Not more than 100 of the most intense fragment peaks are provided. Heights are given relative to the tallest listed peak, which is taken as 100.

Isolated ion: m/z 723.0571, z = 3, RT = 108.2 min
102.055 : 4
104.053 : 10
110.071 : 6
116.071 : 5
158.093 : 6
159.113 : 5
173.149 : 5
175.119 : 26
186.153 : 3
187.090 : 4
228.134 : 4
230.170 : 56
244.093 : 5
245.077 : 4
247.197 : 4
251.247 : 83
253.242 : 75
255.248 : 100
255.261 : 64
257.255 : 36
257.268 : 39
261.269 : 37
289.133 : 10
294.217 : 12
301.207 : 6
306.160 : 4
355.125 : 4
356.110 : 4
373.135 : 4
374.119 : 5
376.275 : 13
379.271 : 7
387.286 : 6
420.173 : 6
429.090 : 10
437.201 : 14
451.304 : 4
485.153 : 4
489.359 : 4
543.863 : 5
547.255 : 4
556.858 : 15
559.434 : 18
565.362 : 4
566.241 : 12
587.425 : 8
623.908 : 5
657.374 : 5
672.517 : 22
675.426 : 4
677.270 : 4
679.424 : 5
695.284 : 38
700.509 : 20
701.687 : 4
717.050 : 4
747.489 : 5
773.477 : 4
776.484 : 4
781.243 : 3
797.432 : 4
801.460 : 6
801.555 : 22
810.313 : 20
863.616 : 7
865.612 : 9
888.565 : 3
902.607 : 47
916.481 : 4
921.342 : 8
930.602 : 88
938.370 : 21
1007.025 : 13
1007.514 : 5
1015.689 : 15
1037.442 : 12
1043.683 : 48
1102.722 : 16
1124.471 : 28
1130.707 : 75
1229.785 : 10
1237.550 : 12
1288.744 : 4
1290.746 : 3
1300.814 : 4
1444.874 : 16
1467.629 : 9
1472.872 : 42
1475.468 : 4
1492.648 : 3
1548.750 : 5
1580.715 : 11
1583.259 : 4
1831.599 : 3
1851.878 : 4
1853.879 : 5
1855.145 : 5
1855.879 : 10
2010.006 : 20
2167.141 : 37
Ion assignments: 175.119 y1 +R; 306.160 y2 +M; 437.201 y3 +M; 566.241 y4 +E; 695.284 y5 +E; 810.313 y6 +D; 938.370 y7 +Q; 1037.442 y8 +V; 1124.471 y9 +S; 1237.550 y10 +L; 1467.629 y12 +TE; 1580.715 y13 +L; 587.425 b1 +[TMT6plex]-K[TMT6plex]; 294.217 b1^2+; 700.509 b2 +L; 801.555 b3 +T; 930.602 b4 +E; 1043.683 b5 +L; 1130.707 b6 +S; 1229.785 b7 +V; 679.424 b8^2+ +Q; 1472.872 b9 +D; 801.460 b10^2+ +E; 158.093 y1-NH3; 289.133 y2-NH3; 420.173 y3-NH3; 677.270 y5-H2O; 921.342 y7-NH3; 556.858 b6-H2O^2+; 559.434 a1; 672.517 a2; 902.607 a4; 1015.689 a5; 1102.722 a6; 1444.874 a9; 717.050 p-H2O^3+; 2167.141 p; 228.134 int. VQ; 244.093 int. QD; 245.077 int. DE; 355.125 int. QDE-H2O; 356.110 int. DEE-H2O; 373.135 int. QDE; 374.119 int. DEE; 102.055 Imm-E; 104.053 Imm-M; 230.170 cleaved tag
Putative peptide: [TMT6plex]-K[TMT6plex]LTELSVQDEEMMR, high
Modifications: a TMT 6/10/11-plex tag on the N-terminus and a TMT 6/10/11-plex tag on K1; Chemical formula: C86[13C]8H161N21[15N]2O30S2; Calculated mass: 2166.1430 Da; Explained intensity: 56%; Bond coverage: 13 of 13; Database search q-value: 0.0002; Protein's organism: Cyprinodon variegatus; Observed mass: 2166.149 Da

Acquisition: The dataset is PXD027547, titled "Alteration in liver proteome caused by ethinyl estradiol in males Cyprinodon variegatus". organism=Cyprinodon variegatus. The study asks how the synthetic estrogen ethinyl estradiol changes the liver proteome of adult male sheepshead minnow. Fish were exposed to 100 ng/L ethinyl estradiol or a DMSO solvent control for 7 days. Five pools per treatment, each of three fish, were labelled in one TMT10-plex set and split into 8 fractions. The sample: run type: fraction series; material: liver; sex: male; TMT mix: 5 ethinyl estradiol 100 ng/L pools and 5 solvent control (DMSO) pools; time: 7 days exposure. Digestion was done with trypsin. Spectrometer: LTQ Orbitrap Elite.